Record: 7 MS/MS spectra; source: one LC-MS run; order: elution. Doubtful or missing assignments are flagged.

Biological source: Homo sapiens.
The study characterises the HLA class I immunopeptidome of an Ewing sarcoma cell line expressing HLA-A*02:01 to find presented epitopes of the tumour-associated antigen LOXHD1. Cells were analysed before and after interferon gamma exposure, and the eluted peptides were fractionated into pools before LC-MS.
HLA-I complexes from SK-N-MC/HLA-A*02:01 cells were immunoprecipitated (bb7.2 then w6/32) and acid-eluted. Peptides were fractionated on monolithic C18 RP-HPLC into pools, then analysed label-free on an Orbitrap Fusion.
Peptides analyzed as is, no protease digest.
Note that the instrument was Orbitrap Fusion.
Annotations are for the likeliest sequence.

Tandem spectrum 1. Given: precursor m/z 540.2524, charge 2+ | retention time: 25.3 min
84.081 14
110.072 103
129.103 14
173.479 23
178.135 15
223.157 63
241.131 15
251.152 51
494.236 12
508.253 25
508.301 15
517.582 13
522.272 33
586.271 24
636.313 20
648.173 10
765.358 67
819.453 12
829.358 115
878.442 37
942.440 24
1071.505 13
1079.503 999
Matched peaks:
mz,ion
586.271,y4
829.358,y7 +GAD
942.440,y8 +L
251.152,b2 +HL
494.236,b5 +GAD
522.272,y4-CH4SO
765.358,y7-CH4SO
878.442,y8-CH4SO
223.157,a2
508.253,parent-CH4SO++
1079.503,parent
110.072,immonium H
Call: HLGADTRYM[Oxidation]
Conf.: 0.90

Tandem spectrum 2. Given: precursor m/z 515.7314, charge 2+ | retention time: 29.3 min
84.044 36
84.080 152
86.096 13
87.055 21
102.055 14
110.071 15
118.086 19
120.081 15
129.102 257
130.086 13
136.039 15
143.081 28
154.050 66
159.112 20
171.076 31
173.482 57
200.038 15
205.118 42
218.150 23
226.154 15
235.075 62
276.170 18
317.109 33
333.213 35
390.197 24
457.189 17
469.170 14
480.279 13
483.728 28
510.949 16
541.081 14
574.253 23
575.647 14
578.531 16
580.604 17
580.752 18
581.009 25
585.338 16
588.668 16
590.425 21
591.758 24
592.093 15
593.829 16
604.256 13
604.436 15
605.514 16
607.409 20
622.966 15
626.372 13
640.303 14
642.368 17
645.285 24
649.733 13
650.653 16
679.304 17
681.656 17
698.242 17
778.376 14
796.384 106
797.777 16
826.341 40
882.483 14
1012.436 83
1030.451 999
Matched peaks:
mz,ion
118.086,y1 +V
205.118,y2 +S
333.213,y3 +K
480.279,y4 +F
796.384,y7 +SND
235.075,b2 +SM[Oxidation]
698.242,b6
826.341,b7 +K
457.189,b8++ +S
778.376,y7-H2O
171.076,b2-CH4SO
483.728,parent-CH4SO++
1030.451,parent
84.080,immonium K-NH3
87.055,immonium N
120.081,immonium F
Call: SM[Oxidation]SNDFKSV
Conf.: 0.90

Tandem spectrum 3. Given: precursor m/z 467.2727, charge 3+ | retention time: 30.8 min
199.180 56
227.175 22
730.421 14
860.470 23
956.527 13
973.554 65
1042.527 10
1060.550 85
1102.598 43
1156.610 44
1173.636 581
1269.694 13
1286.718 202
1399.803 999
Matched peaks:
mz,ion
730.421,y6
973.554,y8 +SR
1102.598,y9 +E
1173.636,y10 +A
1286.718,y11 +L
227.175,b2 +LL
956.527,y8-NH3
1156.610,y10-NH3
1269.694,y11-NH3
199.180,a2
1399.803,parent
Call: LLAESRAEKNRL
Conf.: 0.90

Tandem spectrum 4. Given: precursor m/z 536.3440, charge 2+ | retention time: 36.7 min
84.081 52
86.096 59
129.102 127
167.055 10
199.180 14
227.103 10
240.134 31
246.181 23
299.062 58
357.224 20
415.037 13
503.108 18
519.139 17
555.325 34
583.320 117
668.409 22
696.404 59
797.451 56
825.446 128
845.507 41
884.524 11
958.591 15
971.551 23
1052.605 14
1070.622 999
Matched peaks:
mz,ion
845.507,y7
958.591,y8 +L
199.180,a2
84.081,immonium K-NH3
86.096,immonium L/I
Call: ILKETVKQI
Conf.: 0.75
Other contenders: ILGITGSVLAK (confidence 0.05)
Different peptides fit this precursor.
Looks chimeric with: RTVPEIEKV, charge 2, m/z 535.82; its peaks: y2 246.181, b3 357.224, b5 583.320, b6 696.404, b7 825.446

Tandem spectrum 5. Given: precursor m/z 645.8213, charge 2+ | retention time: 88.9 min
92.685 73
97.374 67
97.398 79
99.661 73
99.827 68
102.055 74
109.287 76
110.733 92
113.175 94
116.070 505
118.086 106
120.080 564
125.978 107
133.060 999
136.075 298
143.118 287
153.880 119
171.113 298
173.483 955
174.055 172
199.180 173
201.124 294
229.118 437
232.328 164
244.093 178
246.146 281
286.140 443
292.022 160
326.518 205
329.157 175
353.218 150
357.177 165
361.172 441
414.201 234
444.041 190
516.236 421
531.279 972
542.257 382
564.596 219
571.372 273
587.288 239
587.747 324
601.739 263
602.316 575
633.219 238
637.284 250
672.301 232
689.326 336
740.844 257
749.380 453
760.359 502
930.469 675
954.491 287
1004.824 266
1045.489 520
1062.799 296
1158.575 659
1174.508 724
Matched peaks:
mz,ion
133.060,y1 +N
246.146,y2 +L
361.172,y3 +D
531.279,y5 +GL
602.316,y6 +A
749.380,y7 +F
171.113,b2 +GL
286.140,b3 +D
414.201,b4 +Q
542.257,b5 +Q
689.326,b6 +F
760.359,b7 +A
930.469,b9 +GL
1045.489,b10 +D
1158.575,b11 +L
229.118,y2-NH3
672.301,b6-NH3
143.118,a2
244.093,int DQ
357.177,int LDQ
120.080,immonium F
Call: GLDQQFAGLDLN
Conf.: 0.99

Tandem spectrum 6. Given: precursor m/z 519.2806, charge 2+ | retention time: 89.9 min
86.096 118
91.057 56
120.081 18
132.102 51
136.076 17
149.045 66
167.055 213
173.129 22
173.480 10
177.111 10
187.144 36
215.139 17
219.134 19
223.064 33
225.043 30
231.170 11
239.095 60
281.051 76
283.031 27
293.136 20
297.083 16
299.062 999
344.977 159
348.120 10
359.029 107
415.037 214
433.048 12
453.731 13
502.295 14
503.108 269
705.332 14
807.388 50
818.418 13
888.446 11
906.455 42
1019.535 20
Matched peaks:
mz,ion
132.102,y1 +I
231.170,y2 +V
215.139,b2 +TL
807.388,b7
906.455,b8 +V
888.446,b8-H2O
187.144,a2
86.096,immonium L/I
136.076,immonium Y
Call: TLYDSINVI
Conf.: 0.90

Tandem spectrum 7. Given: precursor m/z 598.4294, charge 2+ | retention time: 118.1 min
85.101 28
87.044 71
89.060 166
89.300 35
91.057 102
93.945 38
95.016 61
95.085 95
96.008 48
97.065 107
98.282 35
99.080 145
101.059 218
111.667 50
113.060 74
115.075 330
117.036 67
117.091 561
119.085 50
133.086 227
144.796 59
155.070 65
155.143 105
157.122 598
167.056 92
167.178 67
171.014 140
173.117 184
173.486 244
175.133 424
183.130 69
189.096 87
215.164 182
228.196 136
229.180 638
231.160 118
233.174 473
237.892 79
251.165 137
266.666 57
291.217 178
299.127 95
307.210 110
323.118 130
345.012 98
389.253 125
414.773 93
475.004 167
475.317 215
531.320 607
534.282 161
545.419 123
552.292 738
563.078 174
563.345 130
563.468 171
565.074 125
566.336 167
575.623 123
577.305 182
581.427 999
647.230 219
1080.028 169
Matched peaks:
mz,ion
581.427,b5
Call: ILKILTGKIVV-[Amidated]
Conf.: 0.60